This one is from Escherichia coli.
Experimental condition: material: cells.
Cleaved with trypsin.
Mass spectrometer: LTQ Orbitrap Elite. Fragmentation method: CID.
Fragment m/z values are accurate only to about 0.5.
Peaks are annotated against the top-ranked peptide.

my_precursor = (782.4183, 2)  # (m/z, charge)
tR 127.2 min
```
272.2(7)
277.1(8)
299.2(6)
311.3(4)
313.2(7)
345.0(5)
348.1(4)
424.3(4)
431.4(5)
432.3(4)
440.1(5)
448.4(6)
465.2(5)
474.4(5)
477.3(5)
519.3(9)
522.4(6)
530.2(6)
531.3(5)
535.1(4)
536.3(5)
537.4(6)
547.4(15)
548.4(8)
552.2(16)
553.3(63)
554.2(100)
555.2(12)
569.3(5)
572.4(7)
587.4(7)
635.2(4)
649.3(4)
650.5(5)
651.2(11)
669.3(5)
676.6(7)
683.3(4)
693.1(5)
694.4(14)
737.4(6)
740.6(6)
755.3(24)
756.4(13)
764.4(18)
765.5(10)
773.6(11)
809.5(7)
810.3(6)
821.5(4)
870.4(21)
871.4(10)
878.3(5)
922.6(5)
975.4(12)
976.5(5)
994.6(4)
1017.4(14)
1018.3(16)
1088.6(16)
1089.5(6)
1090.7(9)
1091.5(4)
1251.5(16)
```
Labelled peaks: 345.0 (y(3)) | 474.4 (y(4)) | 587.4 (y(5)) | 755.3 (y(7)) | 870.4 (y(8)) | 1017.4 (y(9)) | 1088.6 (y(10)) | 1251.5 (y(11)) | 313.2 (b(3)) | 547.4 (b(5)) | 694.4 (b(6)) | 809.5 (b(7)) | 1090.7 (b(10)) | 569.3 (y(5)-18) | 737.4 (y(7)-18) | 530.2 (b(5)-17) | 448.4 (a(4)) | 519.3 (a(5)) | 773.6 (p-18^2+) | 756.4 (y(7) isotope) | 871.4 (y(8) isotope) | 1089.5 (y(10) isotope) | 1091.5 (b(10) isotope)
Ranking:
  AQLYAFDPALEGLR	high, 99%
Theoretical neutral mass: 1562.8093 Da
Precursor error: +8.2 ppm
Matched intensity: 35%
Backbone bonds with an ion: 8 of 13
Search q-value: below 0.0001
Protein match: tRNA uridine(34) hydroxylase (trhO, P24188)
Observed mass: 1562.822 Da